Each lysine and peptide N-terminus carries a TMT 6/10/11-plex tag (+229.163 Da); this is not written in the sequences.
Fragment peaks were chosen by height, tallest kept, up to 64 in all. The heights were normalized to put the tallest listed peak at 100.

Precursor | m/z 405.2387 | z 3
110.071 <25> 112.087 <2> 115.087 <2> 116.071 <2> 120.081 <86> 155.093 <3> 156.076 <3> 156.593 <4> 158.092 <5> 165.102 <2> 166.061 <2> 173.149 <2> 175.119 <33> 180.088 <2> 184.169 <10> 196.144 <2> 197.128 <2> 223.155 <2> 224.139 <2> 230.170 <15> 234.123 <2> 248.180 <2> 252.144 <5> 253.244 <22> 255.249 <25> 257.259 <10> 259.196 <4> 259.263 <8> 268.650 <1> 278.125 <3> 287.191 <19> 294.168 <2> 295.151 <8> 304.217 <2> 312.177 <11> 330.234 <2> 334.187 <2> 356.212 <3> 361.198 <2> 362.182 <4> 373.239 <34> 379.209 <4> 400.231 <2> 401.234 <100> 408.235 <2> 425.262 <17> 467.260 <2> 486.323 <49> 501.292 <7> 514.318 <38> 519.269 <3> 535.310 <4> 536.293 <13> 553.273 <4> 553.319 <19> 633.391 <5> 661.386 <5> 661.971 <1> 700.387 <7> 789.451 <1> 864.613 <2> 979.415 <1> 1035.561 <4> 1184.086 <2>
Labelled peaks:
- 110.071: imm. H
- 112.087: imm. R-NH3
- 120.081: imm. F
- 156.593: y2++
- 158.092: y1-NH3
- 175.119: y1
- 230.170: cleaved tag
- 259.196: a1
- 268.650: y4-NH3++
- 287.191: b1
- 294.168: y2-H2O
- 295.151: y2-NH3
- 312.177: y2
- 373.239: a2
- 379.209: int. QLH
- 401.234: b2
- 408.235: y3-NH3
- 425.262: y3
- 486.323: a3
- 514.318: b3
- 535.310: y4-H2O
- 536.293: y4-NH3
- 553.319: y4
- 633.391: a4
- 661.386: b4
- 700.387: y5
- 789.451: b5
Interpretation: GNLFQLHR - 99%
Formula: C52[13C]4H89N16[15N]O13 | Monoisotopic mass: 1212.6930 Da | Precursor mass error: +1.0 ppm | Cleavages seen: 7 of 7 | Precursor neutral mass: 1212.694 Da

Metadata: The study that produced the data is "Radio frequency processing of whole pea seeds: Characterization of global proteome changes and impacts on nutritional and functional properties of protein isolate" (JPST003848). The sample comes from Lathyrus oleraceus subsp. oleraceus. Sample conditions: material: seed protein isolate. Proteolytic enzyme: trypsin. MS/MS acquired on Q Exactive.